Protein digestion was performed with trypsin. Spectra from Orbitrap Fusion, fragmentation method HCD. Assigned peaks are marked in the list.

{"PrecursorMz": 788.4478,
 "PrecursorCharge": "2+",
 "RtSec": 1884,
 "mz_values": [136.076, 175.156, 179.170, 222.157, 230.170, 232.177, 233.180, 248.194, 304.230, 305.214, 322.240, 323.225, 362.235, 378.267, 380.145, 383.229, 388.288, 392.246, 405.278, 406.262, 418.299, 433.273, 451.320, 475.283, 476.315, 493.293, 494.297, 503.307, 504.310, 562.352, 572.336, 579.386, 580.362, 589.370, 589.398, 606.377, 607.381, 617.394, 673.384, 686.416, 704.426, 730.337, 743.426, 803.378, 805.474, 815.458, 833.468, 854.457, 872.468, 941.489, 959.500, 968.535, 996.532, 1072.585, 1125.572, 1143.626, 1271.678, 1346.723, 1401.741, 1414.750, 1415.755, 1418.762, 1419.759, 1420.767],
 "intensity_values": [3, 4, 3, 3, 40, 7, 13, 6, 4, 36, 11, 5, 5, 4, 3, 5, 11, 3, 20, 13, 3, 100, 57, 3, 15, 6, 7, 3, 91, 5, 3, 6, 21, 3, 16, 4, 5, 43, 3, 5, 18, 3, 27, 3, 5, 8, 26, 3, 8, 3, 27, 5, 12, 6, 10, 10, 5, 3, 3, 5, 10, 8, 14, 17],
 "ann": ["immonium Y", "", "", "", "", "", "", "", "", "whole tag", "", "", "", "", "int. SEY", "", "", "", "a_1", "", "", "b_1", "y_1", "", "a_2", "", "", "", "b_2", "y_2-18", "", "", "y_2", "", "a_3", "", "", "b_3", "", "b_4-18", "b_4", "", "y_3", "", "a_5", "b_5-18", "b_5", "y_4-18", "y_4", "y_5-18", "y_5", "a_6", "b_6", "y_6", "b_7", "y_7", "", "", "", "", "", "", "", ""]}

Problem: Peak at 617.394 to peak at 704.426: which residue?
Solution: Between the peaks lies a gap of 87.032, matching serine (S), for which the residue mass is 87.032.

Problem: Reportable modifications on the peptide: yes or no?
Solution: Yes. To be listed: a TMTpro tag on the N-terminus and a TMTpro tag on K8.

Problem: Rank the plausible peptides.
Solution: {"[TMTpro]-QAISEYEK[TMTpro]": "almost certain, 99%"}